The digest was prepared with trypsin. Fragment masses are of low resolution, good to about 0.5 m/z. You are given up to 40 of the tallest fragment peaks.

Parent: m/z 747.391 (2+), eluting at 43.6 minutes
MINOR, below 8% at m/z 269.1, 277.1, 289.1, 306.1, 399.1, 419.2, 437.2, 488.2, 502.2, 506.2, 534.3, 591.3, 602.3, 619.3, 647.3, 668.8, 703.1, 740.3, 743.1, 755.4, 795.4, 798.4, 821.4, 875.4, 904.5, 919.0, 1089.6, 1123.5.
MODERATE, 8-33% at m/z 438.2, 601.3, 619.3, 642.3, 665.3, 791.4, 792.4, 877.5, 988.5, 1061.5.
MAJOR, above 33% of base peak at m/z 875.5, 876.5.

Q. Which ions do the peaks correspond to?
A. {"289.1": "y2", "438.2": "y8^2", "488.2": "b5-H2O", "502.2": "y5", "506.2": "b5", "591.3": "a6", "601.3": "b6-H2O", "619.3": "b6", "665.3": "y6", "875.5": "y8", "876.5": "y8 M+1", "988.5": "y9", "1089.6": "y10"}

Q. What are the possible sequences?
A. AEFGTLPIYVGGNR
Reliability: 99%